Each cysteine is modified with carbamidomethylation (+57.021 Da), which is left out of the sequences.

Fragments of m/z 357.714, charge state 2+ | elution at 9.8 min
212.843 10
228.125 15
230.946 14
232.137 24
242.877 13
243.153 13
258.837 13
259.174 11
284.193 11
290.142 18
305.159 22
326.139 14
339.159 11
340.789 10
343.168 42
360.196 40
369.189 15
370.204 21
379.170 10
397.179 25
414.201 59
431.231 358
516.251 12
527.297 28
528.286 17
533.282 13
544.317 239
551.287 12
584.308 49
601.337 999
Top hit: LGLAQGR
Match confidence: 0.99
Close rivals: n/a
Mods: none | Molecular formula: C30H55N11O9 | Calculated monoisotopic mass: 713.4184 Da | Share of listed intensity explained: 87% | Backbone bonds with an ion: 5 of 6 | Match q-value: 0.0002
Explained peaks: y6 (601.337), y4 (431.231), y5 (544.317), y4-NH3 (414.201), y6-NH3 (584.308), y3-NH3 (343.168), y3 (360.196), y5-NH3 (527.297), y2 (232.137), internal GLAQ (370.204), b3 (284.193)

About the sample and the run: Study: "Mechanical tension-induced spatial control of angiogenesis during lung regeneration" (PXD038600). Sample source (organism): Mus musculus. Experimental condition: strain: C57BL/6; material: lung; extract: extracellular matrix. Digestion: trypsin. Recorded on Q Exactive HF.